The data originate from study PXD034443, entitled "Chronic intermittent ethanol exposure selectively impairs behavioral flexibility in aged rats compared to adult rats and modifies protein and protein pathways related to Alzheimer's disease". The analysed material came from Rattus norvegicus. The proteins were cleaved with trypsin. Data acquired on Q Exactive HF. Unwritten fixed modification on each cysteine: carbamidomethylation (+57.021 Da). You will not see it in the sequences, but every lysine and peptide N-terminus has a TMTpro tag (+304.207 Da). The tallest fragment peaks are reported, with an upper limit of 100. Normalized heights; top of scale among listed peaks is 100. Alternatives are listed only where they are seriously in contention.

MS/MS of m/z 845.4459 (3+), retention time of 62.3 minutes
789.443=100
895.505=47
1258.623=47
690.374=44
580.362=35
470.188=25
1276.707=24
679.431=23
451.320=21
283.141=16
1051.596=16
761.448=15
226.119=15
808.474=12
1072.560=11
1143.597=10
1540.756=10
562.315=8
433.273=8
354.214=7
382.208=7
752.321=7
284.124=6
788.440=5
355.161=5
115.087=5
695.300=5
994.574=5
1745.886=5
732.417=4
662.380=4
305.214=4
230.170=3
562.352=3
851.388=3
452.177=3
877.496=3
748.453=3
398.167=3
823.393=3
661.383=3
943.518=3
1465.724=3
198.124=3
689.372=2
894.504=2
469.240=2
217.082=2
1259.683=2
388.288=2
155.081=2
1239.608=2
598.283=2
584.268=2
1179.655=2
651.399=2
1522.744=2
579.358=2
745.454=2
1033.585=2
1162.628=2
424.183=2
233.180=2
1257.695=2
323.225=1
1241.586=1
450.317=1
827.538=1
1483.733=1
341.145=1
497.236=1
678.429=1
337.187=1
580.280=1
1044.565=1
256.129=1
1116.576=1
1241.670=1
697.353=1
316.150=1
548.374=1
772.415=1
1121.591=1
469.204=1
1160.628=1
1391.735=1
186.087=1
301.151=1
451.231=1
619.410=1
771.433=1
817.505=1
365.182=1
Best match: QEQVPGEADPQGVSEVEK, 99%
Mods: only the fixed ones
Error: +0.1 ppm
Bond coverage: 16 of 17
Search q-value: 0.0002
Protein match: Opioid growth factor receptor (Ogfr, Q9QXY4)
Position in protein: 375-392
Organism: Rattus norvegicus
Precursor neutral mass: 2533.316 Da
Ions assigned: {"155.081": "int. PG", "186.087": "int. QG", "198.124": "int. PQ-28", "217.082": "int. SE", "226.119": "int. PQ", "283.141": "int. PQG", "284.124": "int. PGE", "305.214": "intact tag", "316.150": "int. VSE", "341.145": "int. DPQ", "355.161": "int. PGEA", "382.208": "int. QVPG", "398.167": "int. DPQG", "433.273": "b1", "451.320": "y1", "469.240": "int. PQGVS", "470.188": "int. PGEAD", "562.315": "b2", "562.352": "y2-18", "580.362": "y2", "598.283": "int. PQGVSE", "662.380": "a3", "679.431": "y3", "690.374": "b3", "761.448": "a4", "771.433": "b4-18", "772.415": "b4-17", "789.443": "b4", "808.474": "y4", "877.496": "y5-18", "895.505": "y5", "943.518": "b6", "994.574": "y6", "1033.585": "y7-18", "1044.565": "a7", "1051.596": "y7", "1072.560": "b7", "1143.597": "b8", "1162.628": "y8-17", "1179.655": "y8", "1241.586": "b9-17", "1258.623": "b9", "1259.683": "y9-17", "1276.707": "y9", "1391.735": "y10", "1465.724": "b11-18", "1483.733": "b11", "1522.744": "b12-18", "1540.756": "b12", "1745.886": "y14"}